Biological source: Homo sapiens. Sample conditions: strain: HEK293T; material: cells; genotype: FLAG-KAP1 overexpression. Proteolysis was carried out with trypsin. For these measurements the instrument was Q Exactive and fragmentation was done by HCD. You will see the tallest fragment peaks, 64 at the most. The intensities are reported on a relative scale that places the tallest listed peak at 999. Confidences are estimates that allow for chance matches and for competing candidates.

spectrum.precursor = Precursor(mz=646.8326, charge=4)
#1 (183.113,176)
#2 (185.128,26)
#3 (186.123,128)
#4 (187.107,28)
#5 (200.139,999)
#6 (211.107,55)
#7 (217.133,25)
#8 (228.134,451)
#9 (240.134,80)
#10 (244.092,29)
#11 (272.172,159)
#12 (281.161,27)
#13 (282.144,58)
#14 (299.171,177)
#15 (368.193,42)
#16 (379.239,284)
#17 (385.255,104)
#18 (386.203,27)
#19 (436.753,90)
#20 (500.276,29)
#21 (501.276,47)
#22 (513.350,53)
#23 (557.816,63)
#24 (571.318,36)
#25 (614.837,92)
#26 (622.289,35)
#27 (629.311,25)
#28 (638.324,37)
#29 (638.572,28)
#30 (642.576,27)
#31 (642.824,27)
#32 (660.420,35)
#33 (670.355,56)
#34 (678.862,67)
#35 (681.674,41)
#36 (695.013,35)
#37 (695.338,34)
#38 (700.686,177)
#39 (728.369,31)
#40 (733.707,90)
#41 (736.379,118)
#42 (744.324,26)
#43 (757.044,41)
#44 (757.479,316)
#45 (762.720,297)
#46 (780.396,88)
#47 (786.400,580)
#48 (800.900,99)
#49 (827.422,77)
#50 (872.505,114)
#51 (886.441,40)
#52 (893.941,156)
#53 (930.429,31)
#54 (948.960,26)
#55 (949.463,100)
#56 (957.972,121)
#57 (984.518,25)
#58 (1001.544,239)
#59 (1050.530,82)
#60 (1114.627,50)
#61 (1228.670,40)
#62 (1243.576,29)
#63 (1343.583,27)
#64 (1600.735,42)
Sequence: NLASVGKQWEDQNIEDPFKIPR
Confidence in the match: almost certain
Mods: none
Molecular formula: C115H178N32O36
Monoisotopic mass: 2583.3082 Da
Explained intensity: 86%
Bonds covered: 19 of 21
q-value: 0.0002
Protein's organism: Homo sapiens
Stretches of unproven order: N1-L2, P21-R22
Ions assigned:
185.128 → internal LA
186.123 → internal GK
187.107 → internal SV
200.139 → a2
211.107 → b2-NH3
228.134 → b2
244.092 → internal DQ
272.172 → y2
281.161 → b3-H2O
282.144 → b3-NH3
299.171 → b3
368.193 → b4-H2O
379.239 → y6++
385.255 → y3
386.203 → b4
436.753 → y7++
501.276 → y8++
513.350 → y4
557.816 → y9++
614.837 → y10++
642.576 → precursor-NH3++++
642.824 → precursor-NH3++++ isotope
660.420 → y5
670.355 → y11-NH3++
678.862 → y11++
681.674 → y16+++
700.686 → y17+++
733.707 → y18+++
736.379 → y12++
757.479 → y6
762.720 → y19+++
786.400 → y20+++
800.900 → y13++
872.505 → y7
893.941 → y14++
948.960 → y15-H2O++
949.463 → y15-NH3++
957.972 → y15++
984.518 → b9
1001.544 → y8
1050.530 → y17++
1114.627 → y9
1228.670 → y10